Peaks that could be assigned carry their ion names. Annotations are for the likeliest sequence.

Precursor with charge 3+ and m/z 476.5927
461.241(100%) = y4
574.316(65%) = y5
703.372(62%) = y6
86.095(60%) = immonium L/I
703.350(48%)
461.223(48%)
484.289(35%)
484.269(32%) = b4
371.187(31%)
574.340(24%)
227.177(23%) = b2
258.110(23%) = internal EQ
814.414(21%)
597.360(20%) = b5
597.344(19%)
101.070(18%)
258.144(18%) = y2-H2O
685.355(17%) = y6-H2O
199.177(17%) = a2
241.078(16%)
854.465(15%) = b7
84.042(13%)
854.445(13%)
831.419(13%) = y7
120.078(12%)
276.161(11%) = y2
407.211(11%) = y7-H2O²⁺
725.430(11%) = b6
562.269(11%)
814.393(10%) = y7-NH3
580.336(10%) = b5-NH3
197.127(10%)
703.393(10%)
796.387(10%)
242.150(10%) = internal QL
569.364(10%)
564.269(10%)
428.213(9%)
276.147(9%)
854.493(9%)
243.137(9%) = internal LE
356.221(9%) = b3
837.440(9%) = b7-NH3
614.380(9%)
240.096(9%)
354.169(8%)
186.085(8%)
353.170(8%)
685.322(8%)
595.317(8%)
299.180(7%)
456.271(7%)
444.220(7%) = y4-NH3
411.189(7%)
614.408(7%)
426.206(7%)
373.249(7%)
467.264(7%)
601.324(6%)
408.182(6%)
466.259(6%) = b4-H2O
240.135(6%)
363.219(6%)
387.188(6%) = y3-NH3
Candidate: LLEQLQEIGQEK, confident, 99%
Formula: C62H106N16O22
Precursor error: -7.3 ppm
Share of listed intensity explained: 53%
Bonds covered: 8 of 11
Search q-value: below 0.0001
Precursor neutral mass: 1426.756 Da
Residues the ladder does not order: G9-Q10, E11-K12

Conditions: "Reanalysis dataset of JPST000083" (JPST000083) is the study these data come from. The sample analysed here came from Homo sapiens. Experimental condition: strain: 414C2 induced pluripotent stem cell line; material: cells. Proteins were cut into peptides with trypsin. The mass spectrometer was TripleTOF 5600.